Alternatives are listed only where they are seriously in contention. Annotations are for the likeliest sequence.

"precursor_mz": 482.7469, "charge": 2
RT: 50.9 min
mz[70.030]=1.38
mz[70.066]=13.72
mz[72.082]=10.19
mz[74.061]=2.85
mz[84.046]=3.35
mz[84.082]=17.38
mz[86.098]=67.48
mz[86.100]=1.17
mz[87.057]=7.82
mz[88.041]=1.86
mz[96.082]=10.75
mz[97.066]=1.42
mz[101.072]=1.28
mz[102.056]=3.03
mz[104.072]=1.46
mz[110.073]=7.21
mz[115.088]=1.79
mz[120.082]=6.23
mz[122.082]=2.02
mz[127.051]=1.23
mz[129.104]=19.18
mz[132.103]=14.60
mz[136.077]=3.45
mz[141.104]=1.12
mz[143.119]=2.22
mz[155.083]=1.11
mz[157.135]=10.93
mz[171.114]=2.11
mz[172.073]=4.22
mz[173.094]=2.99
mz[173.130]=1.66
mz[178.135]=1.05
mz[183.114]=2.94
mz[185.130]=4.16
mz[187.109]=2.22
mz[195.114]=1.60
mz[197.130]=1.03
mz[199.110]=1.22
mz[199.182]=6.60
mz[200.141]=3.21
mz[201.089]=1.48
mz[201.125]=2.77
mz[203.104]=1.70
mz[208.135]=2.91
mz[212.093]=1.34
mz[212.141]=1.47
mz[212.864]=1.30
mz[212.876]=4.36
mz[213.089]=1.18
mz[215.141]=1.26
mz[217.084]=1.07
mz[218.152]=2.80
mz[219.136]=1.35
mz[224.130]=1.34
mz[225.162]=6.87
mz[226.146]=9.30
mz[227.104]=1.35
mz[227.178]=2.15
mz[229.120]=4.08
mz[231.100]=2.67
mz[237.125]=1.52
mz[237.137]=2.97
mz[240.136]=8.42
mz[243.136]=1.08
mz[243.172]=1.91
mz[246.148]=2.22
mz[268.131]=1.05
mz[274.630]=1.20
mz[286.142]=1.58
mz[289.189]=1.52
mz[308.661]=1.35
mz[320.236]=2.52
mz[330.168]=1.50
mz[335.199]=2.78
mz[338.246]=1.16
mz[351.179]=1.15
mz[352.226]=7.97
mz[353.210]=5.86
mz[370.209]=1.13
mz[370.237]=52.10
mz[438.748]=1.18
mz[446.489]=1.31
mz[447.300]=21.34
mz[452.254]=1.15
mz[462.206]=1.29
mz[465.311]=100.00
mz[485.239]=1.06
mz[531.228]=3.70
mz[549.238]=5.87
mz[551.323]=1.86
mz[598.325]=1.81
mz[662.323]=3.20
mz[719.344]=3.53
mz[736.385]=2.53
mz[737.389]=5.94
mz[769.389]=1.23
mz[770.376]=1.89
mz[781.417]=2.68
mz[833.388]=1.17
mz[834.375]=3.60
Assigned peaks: 132.103 [y1]; 246.148 [y2]; 462.206 [b4]; 549.238 [b5]; 662.323 [b6]; 719.344 [b7]; 833.388 [b8]; 229.120 [y2-NH3]; 286.142 [y3-NH3]; 212.141 [b2-CH4SO]; 485.239 [b5-CH4SO]; 531.228 [b5-H2O]; 598.325 [b6-CH4SO]; 769.389 [b8-CH4SO]; 84.082 [imm. K-NH3]; 86.098 [imm. L/I]; 87.057 [imm. N]; 88.041 [imm. D]
Candidate peptides:
  KM[Oxidation]DASLGNL (confidence 99%)
PTMs: oxidation on M2; Monoisotopic mass: 963.4695 Da; Precursor mass error: +10.1 ppm; Explained intensity: 25%; Bonds covered: 5 of 8; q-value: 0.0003; From protein: Protein FAM3C (FAM3C, Q92520); Measured neutral mass: 963.479 Da

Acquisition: Sample: Homo sapiens. Experimental condition: strain: HAP1; material: cultured cells; extract: HLA class I immunopeptides (W6/32 immunoprecipitation). Enzyme: none (no digestion step). The spectra come from Q Exactive HF, and fragmentation was by HCD.